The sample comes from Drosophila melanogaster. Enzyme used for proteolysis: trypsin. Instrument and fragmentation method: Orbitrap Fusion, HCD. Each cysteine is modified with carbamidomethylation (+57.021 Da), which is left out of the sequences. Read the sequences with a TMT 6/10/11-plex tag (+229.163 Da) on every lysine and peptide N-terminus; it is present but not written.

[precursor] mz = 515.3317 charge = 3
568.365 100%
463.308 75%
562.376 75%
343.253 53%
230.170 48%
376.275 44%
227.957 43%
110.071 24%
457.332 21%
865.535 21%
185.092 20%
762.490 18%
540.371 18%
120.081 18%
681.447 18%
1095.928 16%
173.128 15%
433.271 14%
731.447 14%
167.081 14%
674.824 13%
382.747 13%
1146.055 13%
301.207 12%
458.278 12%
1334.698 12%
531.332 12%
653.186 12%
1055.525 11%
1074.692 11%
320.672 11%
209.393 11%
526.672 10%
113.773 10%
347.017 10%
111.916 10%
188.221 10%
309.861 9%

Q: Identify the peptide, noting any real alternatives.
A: LPQITTVVSK
Match probability: 99%

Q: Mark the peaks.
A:
376.28,y1
463.31,y2
562.38,y3
762.49,y5
343.25,b1
568.37,b3
681.45,b4
865.54,b6-H2O
540.37,a3
230.17,cleaved tag

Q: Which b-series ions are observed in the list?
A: b1, b3 and b4.

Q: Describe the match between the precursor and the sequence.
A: Since the calculated m/z is 515.3323, the error works out to -1.2 ppm.

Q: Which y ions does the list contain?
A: y1, y2, y3 and y5.

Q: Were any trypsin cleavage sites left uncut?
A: None present.